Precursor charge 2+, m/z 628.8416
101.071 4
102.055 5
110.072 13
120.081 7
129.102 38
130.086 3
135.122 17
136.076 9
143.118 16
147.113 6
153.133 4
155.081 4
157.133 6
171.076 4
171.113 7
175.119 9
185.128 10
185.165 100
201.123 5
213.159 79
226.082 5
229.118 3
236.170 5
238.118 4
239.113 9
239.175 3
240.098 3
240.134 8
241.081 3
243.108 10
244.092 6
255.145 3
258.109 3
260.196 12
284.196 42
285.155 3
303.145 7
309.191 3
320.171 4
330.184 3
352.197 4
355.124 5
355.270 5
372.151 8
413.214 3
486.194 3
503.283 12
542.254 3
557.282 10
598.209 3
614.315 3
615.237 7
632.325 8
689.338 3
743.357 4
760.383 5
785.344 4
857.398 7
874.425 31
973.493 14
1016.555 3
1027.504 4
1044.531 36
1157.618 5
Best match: VLAVNQENEKL, probability 90%
PTMs: none; Molecular formula: C54H93N15O19; Theoretical neutral mass: 1255.6772 Da; Precursor error: -6.8 ppm; Explained intensity: 67%; Backbone bonds with an ion: 8 of 10; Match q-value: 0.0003; Protein: Alpha-actinin-3 (Actn3, O88990); Location: 278-288; Observed mass: 1255.669 Da; Peptide ends: one end was not made by the enzyme; Stretches of unproven order: N8-E9, K10-L11
Identified fragments: 101.07: imm Q | 102.06: imm E | 143.12: int. AV-CO | 157.13: int. LA-CO | 171.11: int. AV | 185.13: int. LA | 185.17: a2+ | 213.16: b2+ | 226.08: int. EN-H2O | 240.10: int. QE-H2O | 243.11: int. NQ | 244.09: int. EN | 258.11: int. QE | 260.20: y2+ | 284.20: b3+ | 285.16: int. AVN | 372.15: int. NQE | 413.21: int. AVNQ | 486.19: int. NQEN | 503.28: y4+ | 614.32: y5-H2O+ | 632.33: y5+ | 743.36: y6-NH3+ | 760.38: y6+ | 857.40: y7-NH3+ | 874.43: y7+ | 973.49: y8+ | 1027.50: y9-NH3+ | 1044.53: y9+ | 1157.62: y10+

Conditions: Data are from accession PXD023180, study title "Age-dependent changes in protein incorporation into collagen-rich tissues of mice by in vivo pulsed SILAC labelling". The analysed material came from Mus musculus. Recorded for this sample: treatment: pulsed SILAC heavy lysine diet. The enzyme used for digestion was trypsin. The spectra were recorded with HCD fragmentation.